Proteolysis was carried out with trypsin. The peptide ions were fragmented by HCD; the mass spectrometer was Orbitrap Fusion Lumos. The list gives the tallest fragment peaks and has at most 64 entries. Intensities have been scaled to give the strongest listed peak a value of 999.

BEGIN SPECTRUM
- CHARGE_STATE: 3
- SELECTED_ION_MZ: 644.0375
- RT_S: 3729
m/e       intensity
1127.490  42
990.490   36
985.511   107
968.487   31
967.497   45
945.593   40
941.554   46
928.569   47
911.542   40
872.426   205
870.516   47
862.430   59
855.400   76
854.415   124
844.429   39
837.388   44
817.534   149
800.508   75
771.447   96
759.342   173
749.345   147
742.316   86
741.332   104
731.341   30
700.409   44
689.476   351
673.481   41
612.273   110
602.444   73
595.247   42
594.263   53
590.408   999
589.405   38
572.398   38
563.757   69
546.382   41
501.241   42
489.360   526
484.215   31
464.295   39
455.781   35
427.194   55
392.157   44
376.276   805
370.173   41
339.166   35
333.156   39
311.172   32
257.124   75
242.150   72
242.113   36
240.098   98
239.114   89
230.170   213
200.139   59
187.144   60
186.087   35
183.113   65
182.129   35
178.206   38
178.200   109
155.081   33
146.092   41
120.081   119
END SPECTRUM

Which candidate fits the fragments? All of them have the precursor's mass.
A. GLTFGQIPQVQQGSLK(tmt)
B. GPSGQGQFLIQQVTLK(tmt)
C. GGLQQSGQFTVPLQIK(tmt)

B, namely GPSGQGQFLIQQVTLK(tmt). Matching b and y ions: 2 for A, 14 for B and 2 for C.

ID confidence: 99%
Identified fragments: 120.081 [F immonium] | 155.081 [b2] | 186.087 [int. GQ] | 230.170 [whole tag] | 242.113 [b3] | 242.150 [int. IQ] | 257.124 [int. QQ] | 333.156 [int. GQF] | 370.173 [int. PSGQ] | 376.276 [y1] | 427.194 [b5] | 464.295 [y6-H2O++] | 484.215 [b6] | 489.360 [y2] | 572.398 [y3-H2O] | 590.408 [y3] | 594.263 [b7-H2O] | 595.247 [b7-NH3] | 612.273 [b7] | 689.476 [y4] | 741.332 [b8-H2O] | 742.316 [b8-NH3] | 759.342 [b8] | 800.508 [y5-NH3] | 817.534 [y5] | 844.429 [a9] | 854.415 [b9-H2O] | 855.400 [b9-NH3] | 872.426 [b9] | 928.569 [y6-NH3] | 945.593 [y6] | 967.497 [b10-H2O] | 968.487 [b10-NH3] | 985.511 [b10]